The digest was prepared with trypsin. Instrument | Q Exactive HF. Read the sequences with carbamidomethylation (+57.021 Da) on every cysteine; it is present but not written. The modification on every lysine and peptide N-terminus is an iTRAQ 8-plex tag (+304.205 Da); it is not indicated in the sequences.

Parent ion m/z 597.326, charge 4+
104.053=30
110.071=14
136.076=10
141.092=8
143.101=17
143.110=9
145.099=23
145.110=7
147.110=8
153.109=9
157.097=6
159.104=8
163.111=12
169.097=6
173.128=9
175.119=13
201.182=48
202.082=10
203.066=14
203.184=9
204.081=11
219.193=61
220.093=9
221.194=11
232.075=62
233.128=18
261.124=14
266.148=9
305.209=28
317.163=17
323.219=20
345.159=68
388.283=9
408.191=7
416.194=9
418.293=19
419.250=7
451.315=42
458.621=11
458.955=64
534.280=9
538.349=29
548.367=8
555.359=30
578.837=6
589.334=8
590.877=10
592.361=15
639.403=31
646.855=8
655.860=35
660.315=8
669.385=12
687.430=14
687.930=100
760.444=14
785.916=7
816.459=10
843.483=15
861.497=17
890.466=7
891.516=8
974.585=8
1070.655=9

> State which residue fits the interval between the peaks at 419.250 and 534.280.
A difference of 115.030 is observed; it matches aspartate (D), residue mass 115.027.

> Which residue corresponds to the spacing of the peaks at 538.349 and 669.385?
The gap equals 131.036 and corresponds to methionine (M), which has a residue mass of 131.040.

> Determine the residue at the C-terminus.
That is lysine (K).

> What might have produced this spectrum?
1) NDGSAEKPYFMSK: 99%

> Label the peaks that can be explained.
104.053: M immonium, 136.076: Y immonium, 305.209: cleaved tag, 419.250: b1, 451.315: y1, 534.280: b2, 538.349: y2, 646.855: b7-H2O++, 655.860: b7++, 660.315: b4-H2O, 669.385: y3, 785.916: b9++, 816.459: y4

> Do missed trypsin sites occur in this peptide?
None were missed.

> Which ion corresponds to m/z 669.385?
m/z 669.385 is due to y3, that is, the last 3 residues (MSK), charge 1+.

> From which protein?
Choline transporter-like protein (C7M84_024381, A0A3R7PD71), residues 696 to 708.

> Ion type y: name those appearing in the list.
y1, y2, y3 and y4.